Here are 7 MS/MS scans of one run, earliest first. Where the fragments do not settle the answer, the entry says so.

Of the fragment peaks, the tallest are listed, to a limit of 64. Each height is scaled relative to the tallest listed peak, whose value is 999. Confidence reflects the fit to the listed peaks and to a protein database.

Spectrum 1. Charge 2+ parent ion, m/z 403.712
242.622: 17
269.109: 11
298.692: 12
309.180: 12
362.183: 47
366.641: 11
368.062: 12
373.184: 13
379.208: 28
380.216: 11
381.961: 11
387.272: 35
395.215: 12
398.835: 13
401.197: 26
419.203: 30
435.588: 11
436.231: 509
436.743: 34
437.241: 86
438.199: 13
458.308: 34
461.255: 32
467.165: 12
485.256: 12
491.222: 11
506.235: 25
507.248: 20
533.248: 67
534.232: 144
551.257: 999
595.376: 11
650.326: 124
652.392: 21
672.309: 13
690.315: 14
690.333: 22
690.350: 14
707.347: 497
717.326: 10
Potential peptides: unknown

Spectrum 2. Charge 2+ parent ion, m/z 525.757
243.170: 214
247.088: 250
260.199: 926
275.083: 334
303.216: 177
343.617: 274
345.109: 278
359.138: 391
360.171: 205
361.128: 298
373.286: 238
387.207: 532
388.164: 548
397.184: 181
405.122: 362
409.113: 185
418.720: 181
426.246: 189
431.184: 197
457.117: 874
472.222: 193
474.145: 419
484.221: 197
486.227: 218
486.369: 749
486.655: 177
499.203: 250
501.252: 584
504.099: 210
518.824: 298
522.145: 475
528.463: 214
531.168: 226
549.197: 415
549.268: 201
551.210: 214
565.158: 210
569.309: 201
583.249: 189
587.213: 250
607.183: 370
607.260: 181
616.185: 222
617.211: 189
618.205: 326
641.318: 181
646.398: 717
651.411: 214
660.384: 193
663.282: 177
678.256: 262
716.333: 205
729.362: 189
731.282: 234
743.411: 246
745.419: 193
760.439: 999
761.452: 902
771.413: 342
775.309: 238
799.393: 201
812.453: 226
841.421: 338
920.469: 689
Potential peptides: unidentified

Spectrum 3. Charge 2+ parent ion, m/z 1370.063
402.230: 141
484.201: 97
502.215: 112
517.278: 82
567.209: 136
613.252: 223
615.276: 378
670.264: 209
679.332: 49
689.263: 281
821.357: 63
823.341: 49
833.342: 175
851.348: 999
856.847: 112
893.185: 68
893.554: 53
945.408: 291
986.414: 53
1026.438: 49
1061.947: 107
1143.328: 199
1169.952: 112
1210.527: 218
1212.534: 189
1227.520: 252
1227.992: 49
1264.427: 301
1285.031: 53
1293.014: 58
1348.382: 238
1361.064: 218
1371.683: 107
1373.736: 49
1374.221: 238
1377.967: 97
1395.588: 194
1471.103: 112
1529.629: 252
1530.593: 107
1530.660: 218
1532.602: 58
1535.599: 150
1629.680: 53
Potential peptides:
- GIDSEDAYPYVGQDENC[+57.0215]M[+15.9949]YNPTGK | fairly confident, 90%
Explained peaks: b8+ = 851.348, y21++ = 1227.520, y13+ = 1529.629, b11+ = 1210.527, precursor-H2O++ = 1361.064, b7-H2O+ = 670.264, b13+ = 1395.588, b8-H2O+ = 833.342, y4+ = 402.230, b5+ = 502.215, y18++ = 1061.947, b5-H2O+ = 484.201, y8+ = 986.414, y22++ = 1285.031, y6+ = 679.332, y17++ = 1026.438

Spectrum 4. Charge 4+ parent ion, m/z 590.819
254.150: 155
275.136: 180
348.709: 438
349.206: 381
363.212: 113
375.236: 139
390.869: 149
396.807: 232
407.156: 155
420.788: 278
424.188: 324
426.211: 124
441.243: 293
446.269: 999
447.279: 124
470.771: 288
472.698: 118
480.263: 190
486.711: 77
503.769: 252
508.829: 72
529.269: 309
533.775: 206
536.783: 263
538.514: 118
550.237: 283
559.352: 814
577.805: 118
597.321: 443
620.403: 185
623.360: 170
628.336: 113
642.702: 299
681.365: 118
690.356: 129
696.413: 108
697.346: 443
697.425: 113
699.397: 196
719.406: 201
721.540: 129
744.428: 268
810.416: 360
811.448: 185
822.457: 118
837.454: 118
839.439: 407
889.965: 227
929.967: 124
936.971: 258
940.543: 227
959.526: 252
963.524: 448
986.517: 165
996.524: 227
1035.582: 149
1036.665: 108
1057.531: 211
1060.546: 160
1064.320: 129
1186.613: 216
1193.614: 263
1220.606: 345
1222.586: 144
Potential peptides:
- TVYAFSARPLAGGEPFHLASLR | fairly confident, 90%
Explained peaks: y4+ = 446.269, y5+ = 559.352, y18++ = 963.524, y6++ = 348.709, y8++ = 470.771, y8+ = 940.543, y3+ = 375.236, y16-H2O++ = 837.454, y6+ = 696.413

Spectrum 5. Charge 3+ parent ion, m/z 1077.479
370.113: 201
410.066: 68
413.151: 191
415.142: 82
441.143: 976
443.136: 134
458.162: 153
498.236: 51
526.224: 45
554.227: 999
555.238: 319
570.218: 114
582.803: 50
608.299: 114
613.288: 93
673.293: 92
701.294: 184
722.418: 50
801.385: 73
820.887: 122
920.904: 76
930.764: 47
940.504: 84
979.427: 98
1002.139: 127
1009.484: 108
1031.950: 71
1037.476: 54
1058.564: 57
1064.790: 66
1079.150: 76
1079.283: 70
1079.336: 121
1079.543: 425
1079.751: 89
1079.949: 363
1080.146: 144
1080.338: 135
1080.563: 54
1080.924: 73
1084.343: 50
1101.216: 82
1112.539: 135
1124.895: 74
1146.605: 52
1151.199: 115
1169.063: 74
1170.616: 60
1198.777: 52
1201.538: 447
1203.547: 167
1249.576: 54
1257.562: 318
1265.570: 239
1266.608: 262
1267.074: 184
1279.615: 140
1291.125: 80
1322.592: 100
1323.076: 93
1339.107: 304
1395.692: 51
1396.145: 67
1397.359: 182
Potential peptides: no confident match

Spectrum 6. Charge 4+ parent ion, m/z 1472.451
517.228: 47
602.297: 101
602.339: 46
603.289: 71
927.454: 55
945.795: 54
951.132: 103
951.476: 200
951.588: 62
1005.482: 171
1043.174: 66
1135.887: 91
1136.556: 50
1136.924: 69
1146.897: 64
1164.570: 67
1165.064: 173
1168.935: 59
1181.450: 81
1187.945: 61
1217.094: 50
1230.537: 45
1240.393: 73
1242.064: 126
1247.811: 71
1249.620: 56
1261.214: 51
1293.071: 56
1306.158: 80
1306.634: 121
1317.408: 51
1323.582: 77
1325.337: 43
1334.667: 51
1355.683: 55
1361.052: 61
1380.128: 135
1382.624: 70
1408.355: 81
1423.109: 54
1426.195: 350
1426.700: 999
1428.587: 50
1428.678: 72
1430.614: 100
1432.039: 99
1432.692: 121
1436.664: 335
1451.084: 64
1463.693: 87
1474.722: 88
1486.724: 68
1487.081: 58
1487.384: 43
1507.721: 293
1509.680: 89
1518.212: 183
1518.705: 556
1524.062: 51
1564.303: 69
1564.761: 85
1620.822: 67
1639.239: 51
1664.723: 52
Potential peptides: no peptide assigned

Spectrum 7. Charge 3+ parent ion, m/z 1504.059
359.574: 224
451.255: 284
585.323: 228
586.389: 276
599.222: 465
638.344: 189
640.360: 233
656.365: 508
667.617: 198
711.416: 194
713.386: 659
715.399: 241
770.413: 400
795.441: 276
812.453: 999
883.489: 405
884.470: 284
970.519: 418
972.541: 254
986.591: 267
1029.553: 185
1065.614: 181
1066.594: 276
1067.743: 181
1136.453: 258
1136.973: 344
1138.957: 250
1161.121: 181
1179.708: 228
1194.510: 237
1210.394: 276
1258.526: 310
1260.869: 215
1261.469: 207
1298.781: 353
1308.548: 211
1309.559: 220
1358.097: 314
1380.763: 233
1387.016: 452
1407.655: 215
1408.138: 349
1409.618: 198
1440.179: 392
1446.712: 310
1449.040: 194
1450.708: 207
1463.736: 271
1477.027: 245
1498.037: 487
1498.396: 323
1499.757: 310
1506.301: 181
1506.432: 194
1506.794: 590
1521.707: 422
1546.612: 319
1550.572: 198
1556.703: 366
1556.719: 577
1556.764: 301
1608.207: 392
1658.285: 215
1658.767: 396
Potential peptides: no reliable match

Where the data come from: Taxonomy: Ovis aries. Proteomic profiling of biodegradable small-diameter tissue-engineered vascular grafts explanted from the sheep carotid artery after long-term implantation, to find molecular signatures of graft remodelling or failure. Grafts are compared with intact contralateral carotid arteries from the same animals. Proteolysis: trypsin. The experiment used timsTOF Pro as its mass spectrometer.